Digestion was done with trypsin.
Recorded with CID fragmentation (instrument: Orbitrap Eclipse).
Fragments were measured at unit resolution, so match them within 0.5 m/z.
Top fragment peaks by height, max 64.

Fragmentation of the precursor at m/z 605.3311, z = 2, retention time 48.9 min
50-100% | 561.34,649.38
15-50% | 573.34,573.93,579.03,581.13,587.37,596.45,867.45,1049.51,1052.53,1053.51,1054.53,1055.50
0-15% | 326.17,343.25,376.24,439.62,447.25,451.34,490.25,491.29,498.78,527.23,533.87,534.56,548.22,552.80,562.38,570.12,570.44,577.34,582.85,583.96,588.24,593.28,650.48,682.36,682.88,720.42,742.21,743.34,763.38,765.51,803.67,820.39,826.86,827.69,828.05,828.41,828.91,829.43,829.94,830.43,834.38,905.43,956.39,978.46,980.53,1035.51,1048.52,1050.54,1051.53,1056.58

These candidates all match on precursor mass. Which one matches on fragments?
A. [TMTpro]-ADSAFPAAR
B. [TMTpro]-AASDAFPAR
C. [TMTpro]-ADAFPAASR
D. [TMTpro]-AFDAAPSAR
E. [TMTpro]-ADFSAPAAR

Candidate B. Matched b and y ions per candidate: 6 for A, 12 for B, 5 for C, 3 for D and 4 for E.

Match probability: 0.99
Interpreted peaks: 561.34 -> y5, 649.38 -> b4, 596.45 -> precursor-H2O^2, 867.45 -> b6, 562.38 -> y5 M+1, 834.38 -> y8, 376.24 -> b1, 1035.51 -> b8, 326.17 -> y3-NH3, 720.42 -> b5, 447.25 -> b2, 763.38 -> y7, 650.48 -> b4 M+1, 343.25 -> y3, 490.25 -> y4